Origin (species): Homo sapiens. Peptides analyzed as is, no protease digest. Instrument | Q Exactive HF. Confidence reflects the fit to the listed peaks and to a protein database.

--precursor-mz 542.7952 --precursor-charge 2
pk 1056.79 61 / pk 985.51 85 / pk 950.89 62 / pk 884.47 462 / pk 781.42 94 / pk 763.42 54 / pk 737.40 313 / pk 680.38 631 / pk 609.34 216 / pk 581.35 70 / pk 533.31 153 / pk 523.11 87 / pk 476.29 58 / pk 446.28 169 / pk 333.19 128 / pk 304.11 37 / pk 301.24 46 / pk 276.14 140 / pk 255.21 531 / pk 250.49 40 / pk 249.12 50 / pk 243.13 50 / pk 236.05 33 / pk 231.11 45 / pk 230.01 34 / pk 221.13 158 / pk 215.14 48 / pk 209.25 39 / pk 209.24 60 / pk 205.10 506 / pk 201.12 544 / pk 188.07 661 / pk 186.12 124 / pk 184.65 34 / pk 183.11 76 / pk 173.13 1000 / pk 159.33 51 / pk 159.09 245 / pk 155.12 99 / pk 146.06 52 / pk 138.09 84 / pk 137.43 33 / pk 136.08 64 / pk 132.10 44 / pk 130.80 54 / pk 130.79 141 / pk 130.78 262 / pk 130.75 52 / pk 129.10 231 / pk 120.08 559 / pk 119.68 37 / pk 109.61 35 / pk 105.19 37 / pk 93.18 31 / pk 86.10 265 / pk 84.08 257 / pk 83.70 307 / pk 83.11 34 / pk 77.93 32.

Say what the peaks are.
  84.08 imm K-NH3
  86.10 imm L/I
  120.08 imm F
  136.08 imm Y
  159.09 imm W
  173.13 a2
  183.11 b2-H2O
  186.12 int GK
  201.12 b2
  205.10 y1
  221.13 int TF-CO
  231.11 int TF-H2O
  249.12 int TF
  276.14 y2
  333.19 int FGK
  446.28 int FGKL
  476.29 int KLYA
  533.31 b5
  680.38 y5
  737.40 y6
  884.47 y7
  985.51 y8

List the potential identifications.
VTFGKLYAW
ID confidence: 99%